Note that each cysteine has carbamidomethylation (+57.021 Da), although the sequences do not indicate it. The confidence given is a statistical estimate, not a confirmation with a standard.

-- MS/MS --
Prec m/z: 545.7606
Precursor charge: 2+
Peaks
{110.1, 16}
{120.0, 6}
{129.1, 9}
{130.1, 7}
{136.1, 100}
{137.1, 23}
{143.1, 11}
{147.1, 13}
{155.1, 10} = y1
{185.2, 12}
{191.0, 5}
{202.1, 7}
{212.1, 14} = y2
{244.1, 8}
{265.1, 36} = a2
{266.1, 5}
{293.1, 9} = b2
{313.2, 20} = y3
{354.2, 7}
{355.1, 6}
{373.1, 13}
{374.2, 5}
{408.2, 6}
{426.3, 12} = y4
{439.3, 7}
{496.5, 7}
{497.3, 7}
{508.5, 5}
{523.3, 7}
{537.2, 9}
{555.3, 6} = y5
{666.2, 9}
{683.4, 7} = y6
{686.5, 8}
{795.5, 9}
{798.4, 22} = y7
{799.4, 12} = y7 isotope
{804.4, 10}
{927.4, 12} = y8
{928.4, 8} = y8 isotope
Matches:
- YEDQELTGK(+8.01) (prob. 0.99)
Chemical formula: C40[13C]6H71N9[15N]2O19; Mass error: -0.3 ppm; Species: Homo sapiens

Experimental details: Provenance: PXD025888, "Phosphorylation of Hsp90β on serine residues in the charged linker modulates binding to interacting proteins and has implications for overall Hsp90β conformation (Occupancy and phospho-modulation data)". Sample origin: Homo sapiens. Human Hsp90β phosphorylation at two linker serines was measured in cultured cell lines by targeted mass spectrometry, and compared across stresses, drugs and cellular compartments. Wild type and a non-phosphorylatable double alanine mutant were also compared for interacting proteins. MS/MS acquired on Orbitrap Fusion. MS2 resolution: low (0.5 m/z tolerance).